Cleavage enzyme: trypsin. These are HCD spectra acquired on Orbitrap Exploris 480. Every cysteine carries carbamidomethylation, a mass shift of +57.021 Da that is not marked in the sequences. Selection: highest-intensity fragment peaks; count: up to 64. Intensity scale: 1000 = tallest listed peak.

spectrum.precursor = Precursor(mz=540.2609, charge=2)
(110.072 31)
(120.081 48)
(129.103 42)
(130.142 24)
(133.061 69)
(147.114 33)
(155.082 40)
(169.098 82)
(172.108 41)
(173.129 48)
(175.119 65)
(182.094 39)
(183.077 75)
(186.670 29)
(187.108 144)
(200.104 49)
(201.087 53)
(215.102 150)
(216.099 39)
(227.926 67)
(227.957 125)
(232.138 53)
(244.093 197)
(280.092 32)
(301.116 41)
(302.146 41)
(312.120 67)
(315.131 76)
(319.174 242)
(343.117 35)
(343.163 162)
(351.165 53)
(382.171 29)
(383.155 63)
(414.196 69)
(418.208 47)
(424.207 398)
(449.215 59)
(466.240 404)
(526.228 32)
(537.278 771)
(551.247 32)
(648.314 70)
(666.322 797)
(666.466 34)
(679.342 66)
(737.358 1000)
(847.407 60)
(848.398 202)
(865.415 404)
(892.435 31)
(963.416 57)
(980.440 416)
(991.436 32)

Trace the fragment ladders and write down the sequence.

The precursor appears at m/z 540.2609 with charge 2+; its neutral mass is 1078.507 Da.

y series, read from the C-terminus, starting from water plus a proton (19.018):
y1 175.119: +156.101 = R
y2 232.138: +57.019 = G
y3 319.174: +87.036 = S
y4 466.240: +147.066 = F
y5 537.278: +71.038 = A
y6 666.322: +129.044 = E
y7 737.358: +71.036 = A
y8 865.415: +128.057 = Q
y9 980.440: +115.025 = D
Step from the last y ion to MH+: 99.07 = V

b ladder as read from the N-terminus, with a proton (1.007) as the base:
b2 215.102: +214.095 = perhaps D + V (order unknown)
b3 343.163: +128.061 = Q
b4 414.196: +71.033 = A

Matched to VDQAEAFSGR, 1078.504 Da calc.

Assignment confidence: 99%
Peak assignments: imm. F 120.081 | int. QA-CO 172.108 | y1 175.119 | int. AE-H2O 183.077 | a2 187.108 | int. QA 200.104 | int. AE 201.087 | b2 215.102 | int. DQ-CO 216.099 | y2 232.138 | int. DQ 244.093 | y3-NH3 302.146 | int. DQA 315.131 | y3 319.174 | b3 343.163 | b4 414.196 | y8-H2O++ 424.207 | y4-NH3 449.215 | y4 466.240 | y5 537.278 | y6-H2O 648.314 | y6 666.322 | y7 737.358 | y8-H2O 847.407 | y8-NH3 848.398 | y8 865.415 | y9-NH3 963.416 | y9 980.440